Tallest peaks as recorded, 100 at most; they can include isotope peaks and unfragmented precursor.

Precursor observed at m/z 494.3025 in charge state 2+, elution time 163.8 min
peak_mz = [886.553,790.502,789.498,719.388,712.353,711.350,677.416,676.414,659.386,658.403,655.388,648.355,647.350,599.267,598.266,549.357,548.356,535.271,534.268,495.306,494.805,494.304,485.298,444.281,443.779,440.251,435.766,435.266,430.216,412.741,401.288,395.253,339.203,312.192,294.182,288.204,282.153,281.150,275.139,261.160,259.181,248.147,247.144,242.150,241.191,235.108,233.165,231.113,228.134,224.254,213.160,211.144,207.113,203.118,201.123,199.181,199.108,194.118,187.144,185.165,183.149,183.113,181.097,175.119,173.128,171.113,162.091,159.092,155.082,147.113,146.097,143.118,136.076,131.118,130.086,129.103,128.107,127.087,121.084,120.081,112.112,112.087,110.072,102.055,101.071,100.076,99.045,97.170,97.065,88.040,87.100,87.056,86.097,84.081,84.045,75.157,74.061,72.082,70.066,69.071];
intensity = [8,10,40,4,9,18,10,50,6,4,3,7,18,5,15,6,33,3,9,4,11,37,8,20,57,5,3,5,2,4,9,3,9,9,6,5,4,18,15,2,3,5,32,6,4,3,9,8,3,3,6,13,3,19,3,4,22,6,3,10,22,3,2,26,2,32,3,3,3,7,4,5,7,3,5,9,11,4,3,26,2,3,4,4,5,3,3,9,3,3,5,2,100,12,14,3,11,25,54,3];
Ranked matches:
1. TPLQFLIR - secure
Modifications: none; Formula: C47H78N12O11; Calculated mass: 986.5913 Da; Precursor mass error: -0.9 ppm; Cleavages seen: 7 of 7; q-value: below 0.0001; Protein's organism: Drosophila melanogaster; Residues whose order the peaks leave open: none
What each peak is: 175.119 -> y1, 288.204 -> y2, 401.288 -> y3, 548.356 -> y4, 676.414 -> y5, 789.498 -> y6, 395.253 -> y6 2+, 886.553 -> y7, 443.779 -> y7 2+, 199.108 -> b2, 312.192 -> b3, 440.251 -> b4, 659.386 -> y5-NH3, 435.266 -> y7-NH3 2+, 181.097 -> b2-H2O, 294.182 -> b3-H2O, 74.061 -> a1, 171.113 -> a2, 485.298 -> precursor-H2O 2+, 494.304 -> precursor 2+, 183.149 -> PL-CO internal, 211.144 -> PL internal, 233.165 -> FL-CO internal, 242.150 -> LQ internal, 261.160 -> FL internal, 339.203 -> PLQ internal, 70.066 -> Imm-P, 84.045 -> Imm-Q-NH3, 86.097 -> Imm-L/I, 101.071 -> Imm-Q, 112.087 -> Imm-R-NH3, 120.081 -> Imm-F, 87.100 -> Imm-L/I M+1, 121.084 -> Imm-F M+1, 435.766 -> y7-NH3 2+ M+1, 444.281 -> y7 2+ M+1, 494.805 -> precursor 2+ M+1, 495.306 -> precursor 2+ M+2, 549.357 -> y4 M+1, 677.416 -> y5 M+1, 790.502 -> y6 M+1

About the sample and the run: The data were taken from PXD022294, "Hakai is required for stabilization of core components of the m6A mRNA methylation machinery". The biological source of the sample is Drosophila melanogaster. The sample: strain: S2R+; material: cells; genotype: control knockdown (lacZ dsRNA). Peptides were generated by digestion with trypsin. Fragmentation by HCD; spectra measured on Q Exactive Plus.